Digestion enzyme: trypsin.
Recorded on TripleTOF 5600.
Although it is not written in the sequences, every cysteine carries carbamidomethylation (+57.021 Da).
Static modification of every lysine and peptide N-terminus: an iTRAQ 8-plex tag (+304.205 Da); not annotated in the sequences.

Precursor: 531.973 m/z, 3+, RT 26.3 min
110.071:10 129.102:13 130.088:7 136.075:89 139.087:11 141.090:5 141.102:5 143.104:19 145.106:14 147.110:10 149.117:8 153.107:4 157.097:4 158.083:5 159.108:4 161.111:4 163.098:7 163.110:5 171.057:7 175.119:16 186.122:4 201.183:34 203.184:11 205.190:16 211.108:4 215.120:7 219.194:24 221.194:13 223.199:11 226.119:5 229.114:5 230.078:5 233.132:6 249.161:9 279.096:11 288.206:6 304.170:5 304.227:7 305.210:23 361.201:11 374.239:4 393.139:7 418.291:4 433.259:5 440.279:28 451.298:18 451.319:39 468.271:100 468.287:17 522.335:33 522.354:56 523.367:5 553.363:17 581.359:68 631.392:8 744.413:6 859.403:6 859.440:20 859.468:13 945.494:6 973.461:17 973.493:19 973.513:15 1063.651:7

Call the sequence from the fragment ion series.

The precursor's neutral mass is 1592.897 Da, given m/z 531.973 and charge 3+.

b series, N-terminal end first, starting from the mass of a proton (1.007):
b1 468.271: +467.264 = Y with the terminal +304.21
b2 581.359: +113.088 = L/I
b3 744.413: +163.054 = Y
b4 859.440: +115.027 = D
b5 973.493: +114.053 = N
How far from the last b ion to MH+ minus water? 602.40 = an unresolved gap

Partial sequence: YLYDN[602.40]. L stands for leucine or isoleucine, which have the same mass.

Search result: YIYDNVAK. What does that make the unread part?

Gap 602.40 -> VAK[iTRAQ8plex] (602.406)
Calculated mass 1592.902 Da; observed 1592.897 Da.

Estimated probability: 99%
What each peak is: y1 = 451.319, y2 = 522.354, b1 = 468.271, b2 = 581.359, b3 = 744.413, b4 = 859.440, b5 = 973.493, a1 = 440.279, a2 = 553.363, a5 = 945.494, int DN = 230.078, int YD = 279.096, int YDN = 393.139, imm(Y) = 136.075, tag ion = 305.210